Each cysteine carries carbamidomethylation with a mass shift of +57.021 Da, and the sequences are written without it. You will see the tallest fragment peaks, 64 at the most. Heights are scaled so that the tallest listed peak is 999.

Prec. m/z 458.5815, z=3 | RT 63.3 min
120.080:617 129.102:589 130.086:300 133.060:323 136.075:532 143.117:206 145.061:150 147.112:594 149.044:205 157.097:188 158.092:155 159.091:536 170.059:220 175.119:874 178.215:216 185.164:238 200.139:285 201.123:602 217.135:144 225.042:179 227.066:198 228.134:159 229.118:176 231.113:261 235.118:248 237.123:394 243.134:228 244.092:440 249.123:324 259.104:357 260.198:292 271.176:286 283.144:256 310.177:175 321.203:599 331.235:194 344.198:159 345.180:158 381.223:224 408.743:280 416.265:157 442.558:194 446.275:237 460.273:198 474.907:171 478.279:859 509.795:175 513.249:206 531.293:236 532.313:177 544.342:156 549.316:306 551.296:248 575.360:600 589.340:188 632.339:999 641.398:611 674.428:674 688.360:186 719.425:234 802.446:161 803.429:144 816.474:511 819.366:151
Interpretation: SGNLWPGLAPPHK - very high, 99%
Modifications: none; Monoisotopic mass: 1372.7252 Da; Precursor error: -1.8 ppm; Explained intensity: 26%; Protein match: Ubiquitin carboxyl-terminal hydrolase 33 (USP33, Q8TEY7); Taxon: Homo sapiens; Neutral mass: 1372.723 Da
Peaks accounted for:
129.102  y1-18
130.086  y1-17
145.061  b2
147.112  y1
159.091  Imm-W
231.113  a3
259.104  b3
381.223  y3
408.743  y8^2
478.279  y4
549.316  y5
719.425  y7
816.474  y8

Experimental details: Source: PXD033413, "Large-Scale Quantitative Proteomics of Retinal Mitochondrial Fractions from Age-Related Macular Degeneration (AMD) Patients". Organism(s): Homo sapiens. Recorded for this sample: material: retinal pigment epithelium, organelle-enriched fraction; clinical group: no AMD (Minnesota Grading System stage 1). The peptides result from digestion with trypsin. Instrument: Orbitrap Fusion Lumos.